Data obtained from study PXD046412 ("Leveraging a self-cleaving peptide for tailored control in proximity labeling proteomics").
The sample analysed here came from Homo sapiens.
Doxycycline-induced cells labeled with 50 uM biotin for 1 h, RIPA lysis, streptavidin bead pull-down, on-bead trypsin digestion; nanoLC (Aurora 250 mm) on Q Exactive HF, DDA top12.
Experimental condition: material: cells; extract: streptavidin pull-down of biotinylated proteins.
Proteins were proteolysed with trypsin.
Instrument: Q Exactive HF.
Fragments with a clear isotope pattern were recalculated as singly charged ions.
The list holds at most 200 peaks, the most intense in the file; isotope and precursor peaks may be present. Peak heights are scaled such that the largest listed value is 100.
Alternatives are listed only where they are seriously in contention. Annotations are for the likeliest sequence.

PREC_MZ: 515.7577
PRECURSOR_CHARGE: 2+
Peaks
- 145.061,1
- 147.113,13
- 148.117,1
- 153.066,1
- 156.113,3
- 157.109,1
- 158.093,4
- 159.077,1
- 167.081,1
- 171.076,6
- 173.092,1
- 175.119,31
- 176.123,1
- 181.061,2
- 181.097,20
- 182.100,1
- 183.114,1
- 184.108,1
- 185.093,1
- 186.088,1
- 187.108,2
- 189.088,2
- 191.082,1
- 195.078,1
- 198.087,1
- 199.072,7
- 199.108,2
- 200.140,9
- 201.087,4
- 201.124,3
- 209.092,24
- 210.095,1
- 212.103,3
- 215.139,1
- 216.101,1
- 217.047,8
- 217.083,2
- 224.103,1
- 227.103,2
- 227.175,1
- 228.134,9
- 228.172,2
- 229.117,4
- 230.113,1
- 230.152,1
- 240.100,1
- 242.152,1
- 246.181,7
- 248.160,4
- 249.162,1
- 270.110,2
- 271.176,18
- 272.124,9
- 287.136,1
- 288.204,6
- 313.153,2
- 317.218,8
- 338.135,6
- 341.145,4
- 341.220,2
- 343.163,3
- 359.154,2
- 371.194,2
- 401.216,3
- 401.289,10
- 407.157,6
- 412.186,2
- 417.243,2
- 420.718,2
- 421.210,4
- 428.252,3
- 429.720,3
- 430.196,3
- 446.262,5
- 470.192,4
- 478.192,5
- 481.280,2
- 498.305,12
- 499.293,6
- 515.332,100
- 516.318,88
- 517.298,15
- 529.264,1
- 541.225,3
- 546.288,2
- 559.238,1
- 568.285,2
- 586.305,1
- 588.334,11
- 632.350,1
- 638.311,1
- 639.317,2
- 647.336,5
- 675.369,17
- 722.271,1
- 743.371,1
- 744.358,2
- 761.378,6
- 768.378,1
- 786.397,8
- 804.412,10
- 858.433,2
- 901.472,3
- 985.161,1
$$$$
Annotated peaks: 147.113 y1, 148.117 y1 isotope, 199.108 a2, 209.092 b2-H2O, 210.095 b2-H2O isotope, 212.103 internal-SAA-H2O, 227.103 b2, 228.172 y2-H2O, 230.113 internal-SAA, 246.181 y2, 272.124 internal-AAE, 317.218 y3, 338.135 b3-H2O, 343.163 internal-AAEA, 359.154 internal-ESAA, 371.194 internal-AEAV, 428.252 y4-H2O, 446.262 y4, 499.293 y5-H2O, 588.334 y6, 675.369 y7, 786.397 y8-H2O, 804.412 y8, 901.472 y9
Assignment: EPESAAEAVK, probability 99%
Modifications: none; Precursor mass error: +2.9 ppm; Explained intensity: 24%; Bonds covered: 8 of 9; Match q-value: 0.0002; Source protein: ATP-dependent clpX-like chaperone, mitochondrial (CLPX, O76031); Order not shown by the fragments: none